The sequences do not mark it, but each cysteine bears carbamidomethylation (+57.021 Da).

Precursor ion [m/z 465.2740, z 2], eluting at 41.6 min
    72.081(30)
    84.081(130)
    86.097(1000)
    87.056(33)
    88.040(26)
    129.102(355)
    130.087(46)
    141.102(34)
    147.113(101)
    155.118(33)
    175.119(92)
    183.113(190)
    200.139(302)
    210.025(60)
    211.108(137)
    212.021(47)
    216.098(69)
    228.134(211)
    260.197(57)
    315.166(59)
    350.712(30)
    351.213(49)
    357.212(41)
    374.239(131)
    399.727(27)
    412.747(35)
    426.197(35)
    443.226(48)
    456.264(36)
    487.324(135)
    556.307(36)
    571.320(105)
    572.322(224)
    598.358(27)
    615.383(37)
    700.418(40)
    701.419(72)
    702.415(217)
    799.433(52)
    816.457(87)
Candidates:
- LNSQINLK, probability 0.99
Elemental formula: C40H72N12O13
Calculated mass: 928.5342 Da
Mass error: -0.8 ppm
Cleavages seen: 7 of 7
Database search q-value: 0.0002
From protein: Uncharacterized protein (PBR_0808, D8E0I3)
Protein positions: 600-607
Precursor neutral mass: 928.533 Da
Assignments: 84.081 -> K-NH3 immonium | 86.097 -> L/I immonium | 87.056 -> N immonium | 129.102 -> y1-H2O+ | 130.087 -> y1-NH3+ | 147.113 -> y1+ | 200.139 -> a2+ | 211.108 -> b2-NH3+ | 216.098 -> SQ internal | 228.134 -> b2+ | 260.197 -> y2+ | 315.166 -> b3+ | 357.212 -> y3-NH3+ | 374.239 -> y3+ | 399.727 -> y7-H2O++ | 426.197 -> b4-NH3+ | 443.226 -> b4+ | 456.264 -> parent-H2O++ | 487.324 -> y4+ | 556.307 -> b5+ | 598.358 -> y5-NH3+ | 615.383 -> y5+ | 702.415 -> y6+ | 799.433 -> y7-NH3+ | 816.457 -> y7+

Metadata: Sample: Segatella baroniae B14. Recorded for this sample: strain: B14; material: cells; medium: M2-B. Proteins were cut into peptides with trypsin. MS/MS on Q Exactive HF, fragmentation by HCD.